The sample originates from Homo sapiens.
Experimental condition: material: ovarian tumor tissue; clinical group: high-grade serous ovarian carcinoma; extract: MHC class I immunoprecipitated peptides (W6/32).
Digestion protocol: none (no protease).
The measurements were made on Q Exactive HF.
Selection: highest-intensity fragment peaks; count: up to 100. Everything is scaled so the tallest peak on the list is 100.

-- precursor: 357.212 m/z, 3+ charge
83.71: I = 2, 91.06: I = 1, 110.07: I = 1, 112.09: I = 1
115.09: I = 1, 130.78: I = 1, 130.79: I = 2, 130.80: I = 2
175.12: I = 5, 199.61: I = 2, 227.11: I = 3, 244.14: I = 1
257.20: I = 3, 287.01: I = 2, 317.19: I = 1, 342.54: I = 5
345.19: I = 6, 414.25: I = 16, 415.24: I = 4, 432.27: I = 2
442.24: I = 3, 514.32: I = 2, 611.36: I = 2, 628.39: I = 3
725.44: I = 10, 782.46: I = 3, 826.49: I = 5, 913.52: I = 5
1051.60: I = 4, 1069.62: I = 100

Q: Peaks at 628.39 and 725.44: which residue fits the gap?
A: The two peaks differ by 97.05; this matches proline (P), residue mass 97.05.

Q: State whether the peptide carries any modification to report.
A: No modification to report.

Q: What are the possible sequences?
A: SRTPPVTRR (very high)

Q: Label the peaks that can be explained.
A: 112.09 (Imm-R-NH3), 175.12 (y1), 227.11 (b2-NH3), 244.14 (b2), 317.19 (a3), 345.19 (b3), 415.24 (y3-NH3), 432.27 (y3), 442.24 (b4), 611.36 (y5-NH3), 628.39 (y5), 725.44 (y6), 826.49 (y7), 1069.62 (precursor)

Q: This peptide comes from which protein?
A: Serine/arginine repetitive matrix protein 2 (SRRM2, Q9UQ35), residues 1925 to 1933.

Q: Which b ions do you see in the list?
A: b2, b3 and b4.

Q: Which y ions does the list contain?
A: y1, y3, y5, y6 and y7.

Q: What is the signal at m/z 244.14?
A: The ion b2 gives the peak at m/z 244.14; it corresponds to the first 2 residues (SR), charge 1+.